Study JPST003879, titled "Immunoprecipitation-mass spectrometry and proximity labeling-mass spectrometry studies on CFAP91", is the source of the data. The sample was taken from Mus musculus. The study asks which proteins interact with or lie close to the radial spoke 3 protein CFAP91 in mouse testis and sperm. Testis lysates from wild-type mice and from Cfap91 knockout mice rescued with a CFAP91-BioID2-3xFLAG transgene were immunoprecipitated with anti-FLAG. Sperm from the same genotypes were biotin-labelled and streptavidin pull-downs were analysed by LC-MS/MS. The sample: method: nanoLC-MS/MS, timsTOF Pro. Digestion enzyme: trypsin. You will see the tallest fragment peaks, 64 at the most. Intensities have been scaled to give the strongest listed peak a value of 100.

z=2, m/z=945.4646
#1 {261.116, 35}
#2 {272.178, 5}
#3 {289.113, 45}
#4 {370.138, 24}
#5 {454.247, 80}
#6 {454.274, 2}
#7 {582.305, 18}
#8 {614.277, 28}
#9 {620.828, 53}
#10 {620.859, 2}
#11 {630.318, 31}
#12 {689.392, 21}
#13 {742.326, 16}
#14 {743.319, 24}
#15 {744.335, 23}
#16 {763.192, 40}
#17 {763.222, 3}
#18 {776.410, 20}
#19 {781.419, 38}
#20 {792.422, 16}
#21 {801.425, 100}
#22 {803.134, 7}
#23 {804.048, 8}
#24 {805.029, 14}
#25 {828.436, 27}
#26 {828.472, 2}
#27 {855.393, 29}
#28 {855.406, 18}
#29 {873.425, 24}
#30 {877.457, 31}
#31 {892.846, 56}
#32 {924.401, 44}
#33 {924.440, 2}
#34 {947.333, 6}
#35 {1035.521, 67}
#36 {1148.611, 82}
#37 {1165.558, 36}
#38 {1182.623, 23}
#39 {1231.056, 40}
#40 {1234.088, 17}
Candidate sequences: {"[Carbamidomethyl]-AC[Carbamidomethyl]PDLQLSATSISSGPTK": "40%", "something unlisted": "60%"}
Fragment annotation:
#1 {261.116, 35} [unknown]
#2 {272.178, 5} [unknown]
#3 {289.113, 45} [unknown]
#4 {370.138, 24} [unknown]
#5 {454.247, 80} [unknown]
#6 {454.274, 2} [unknown]
#7 {582.305, 18} [unknown]
#8 {614.277, 28} [unknown]
#9 {620.828, 53} [unknown]
#10 {620.859, 2} [unknown]
#11 {630.318, 31} [y13-17(2+)]
#12 {689.392, 21} [y7]
#13 {742.326, 16} [b6]
#14 {743.319, 24} [unknown]
#15 {744.335, 23} [unknown]
#16 {763.192, 40} [unknown]
#17 {763.222, 3} [unknown]
#18 {776.410, 20} [y8]
#19 {781.419, 38} [unknown]
#20 {792.422, 16} [y16-18(2+)]
#21 {801.425, 100} [y16(2+)]
#22 {803.134, 7} [unknown]
#23 {804.048, 8} [unknown]
#24 {805.029, 14} [unknown]
#25 {828.436, 27} [unknown]
#26 {828.472, 2} [unknown]
#27 {855.393, 29} [unknown]
#28 {855.406, 18} [b7]
#29 {873.425, 24} [unknown]
#30 {877.457, 31} [y9]
#31 {892.846, 56} [unknown]
#32 {924.401, 44} [unknown]
#33 {924.440, 2} [b8-18]
#34 {947.333, 6} [unknown]
#35 {1035.521, 67} [y11]
#36 {1148.611, 82} [y12]
#37 {1165.558, 36} [unknown]
#38 {1182.623, 23} [unknown]
#39 {1231.056, 40} [unknown]
#40 {1234.088, 17} [unknown]